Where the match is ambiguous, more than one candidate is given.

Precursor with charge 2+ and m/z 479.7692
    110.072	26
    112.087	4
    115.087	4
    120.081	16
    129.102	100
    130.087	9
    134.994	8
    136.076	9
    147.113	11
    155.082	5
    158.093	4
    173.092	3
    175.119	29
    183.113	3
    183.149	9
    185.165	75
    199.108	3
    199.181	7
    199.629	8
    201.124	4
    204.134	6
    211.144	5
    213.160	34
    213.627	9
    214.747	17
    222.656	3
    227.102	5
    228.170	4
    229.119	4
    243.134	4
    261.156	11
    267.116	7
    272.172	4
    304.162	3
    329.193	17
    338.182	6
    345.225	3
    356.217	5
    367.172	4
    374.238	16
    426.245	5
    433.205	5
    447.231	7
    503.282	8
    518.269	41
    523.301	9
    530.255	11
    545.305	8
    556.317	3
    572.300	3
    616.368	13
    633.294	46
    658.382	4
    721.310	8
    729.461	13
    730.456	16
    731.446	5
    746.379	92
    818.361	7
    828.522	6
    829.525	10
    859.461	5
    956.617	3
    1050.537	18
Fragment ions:
175.119,y1 +R
447.231,y4 +NTG
518.269,y5 +A
633.294,y6 +D
746.379,y7 +I
859.461,y8 +I
213.160,b2 +VI
158.093,y1-NH3
185.165,a2
112.087,immonium R-NH3
Rank 1: VIIDANTGR
Probability: 99%
Formula: C40H71N13O14
Precursor error: -0.5 ppm
Bond coverage: 6 of 8
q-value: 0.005
Stretches of unproven order: N6-G8

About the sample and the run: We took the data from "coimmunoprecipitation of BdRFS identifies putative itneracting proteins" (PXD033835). The biological source of the sample is Brachypodium distachyon. Proteins were digested with trypsin. Run on Q Exactive HF. Peaks come from MaxQuant's processed lists, in which most multiply charged fragments are given as 1+.